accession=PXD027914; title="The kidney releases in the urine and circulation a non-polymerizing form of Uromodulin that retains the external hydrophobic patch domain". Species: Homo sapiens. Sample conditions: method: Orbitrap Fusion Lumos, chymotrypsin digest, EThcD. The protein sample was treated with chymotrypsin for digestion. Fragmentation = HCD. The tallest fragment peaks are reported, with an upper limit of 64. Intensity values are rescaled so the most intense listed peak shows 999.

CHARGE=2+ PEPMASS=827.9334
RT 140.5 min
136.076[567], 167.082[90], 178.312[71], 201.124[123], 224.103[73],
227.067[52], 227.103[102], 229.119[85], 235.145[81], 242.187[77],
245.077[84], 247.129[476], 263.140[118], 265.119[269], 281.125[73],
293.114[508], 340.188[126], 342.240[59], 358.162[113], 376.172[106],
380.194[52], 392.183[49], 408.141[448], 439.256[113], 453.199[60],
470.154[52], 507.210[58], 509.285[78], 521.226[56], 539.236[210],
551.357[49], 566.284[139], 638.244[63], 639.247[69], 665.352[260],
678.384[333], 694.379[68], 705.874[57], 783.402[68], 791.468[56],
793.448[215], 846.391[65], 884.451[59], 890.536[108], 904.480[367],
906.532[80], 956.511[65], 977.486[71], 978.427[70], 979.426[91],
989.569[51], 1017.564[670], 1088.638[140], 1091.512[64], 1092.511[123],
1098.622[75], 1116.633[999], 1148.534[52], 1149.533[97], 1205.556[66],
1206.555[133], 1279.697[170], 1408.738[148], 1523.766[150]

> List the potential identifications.
- (-17.03)-QVLKPEPELVYEDL, high

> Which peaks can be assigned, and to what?
136.076: imm Y | 227.067: internal ED-H2O | 227.103: internal PE | 229.119: y2-H2O | 235.145: internal VY-CO | 242.187: internal LK | 245.077: internal ED | 247.129: y2 | 263.140: internal VY | 265.119: internal YE-CO | 293.114: internal YE | 340.188: internal PEL | 358.162: y3-H2O | 376.172: y3 | 392.183: internal VYE | 408.141: internal YED | 439.256: internal PELV | 453.199: internal PEPE | 507.210: internal VYED | 509.285: b9²⁺ | 521.226: y4-H2O | 539.236: y4 | 566.284: internal PEPEL | 665.352: internal PEPELV | 678.384: b6 | 904.480: b8 | 977.486: y8 | 989.569: a9 | 1017.564: b9 | 1088.638: a10 | 1098.622: b10-H2O | 1116.633: b10 | 1279.697: b11 | 1408.738: b12 | 1523.766: b13

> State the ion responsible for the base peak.
Identity of m/z 1116.633: b10 - the first 10 residues (QVLKPEPELV), charge 1+.